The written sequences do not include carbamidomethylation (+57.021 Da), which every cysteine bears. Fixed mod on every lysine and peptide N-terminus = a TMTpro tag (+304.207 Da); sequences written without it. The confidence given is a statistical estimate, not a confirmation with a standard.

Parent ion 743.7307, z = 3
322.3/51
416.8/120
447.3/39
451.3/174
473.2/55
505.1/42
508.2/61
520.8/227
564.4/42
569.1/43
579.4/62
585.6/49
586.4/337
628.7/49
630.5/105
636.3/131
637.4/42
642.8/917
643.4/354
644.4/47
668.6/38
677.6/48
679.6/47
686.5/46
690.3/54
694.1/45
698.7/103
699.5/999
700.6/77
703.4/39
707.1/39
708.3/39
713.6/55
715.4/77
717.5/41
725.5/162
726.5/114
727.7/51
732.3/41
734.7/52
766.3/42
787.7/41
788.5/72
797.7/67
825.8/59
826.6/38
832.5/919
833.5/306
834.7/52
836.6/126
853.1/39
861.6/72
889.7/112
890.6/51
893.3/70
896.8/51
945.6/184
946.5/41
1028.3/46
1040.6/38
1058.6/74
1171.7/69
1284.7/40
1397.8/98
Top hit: LAM[Oxidation]QEFMILPVGAAN[Deamidated]FR (fairly confident, 95%)
Modified residues: oxidation on M3 and deamidation on N15
Matched intensity: 62%
Bond coverage: 8 of 16
Residues the ladder does not order: L1-F6, P10-V11, A14-N15, F16-R17
Fragment matches: y2 = 322.3, y8^2+ = 416.8, y9^2+ = 473.2, y4 = 508.2, b6^2+ or y10-H2O^2+ = 520.8, y5 = 579.4, b7^2+ or y11-H2O^2+ = 586.4, y6 = 636.3, y6 M+1 = 637.4, b8^2+ = 642.8, b9^2+ = 699.5, y8 = 832.5, y8 M+1 = 833.5, b13^2+ = 861.6, y9 = 945.6, y9 M+1 = 946.5, b6 = 1040.6, y10 = 1058.6, b7 = 1171.7, b8 = 1284.7, b9 = 1397.8

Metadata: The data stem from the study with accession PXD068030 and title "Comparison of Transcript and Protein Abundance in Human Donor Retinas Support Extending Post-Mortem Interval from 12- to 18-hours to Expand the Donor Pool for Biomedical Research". The sample derives from Homo sapiens. Conditions of this sample: material: retina (macular punch inferior to fovea); mixed in multiplex: post-mortem interval 12 h and 18 h, 7 donors; fraction: high pH fraction 30% acetonitrile. Protein digestion was performed with trypsin. Note that the data were acquired on Orbitrap Eclipse with CID fragmentation. MS2 resolution: low (0.5 m/z tolerance).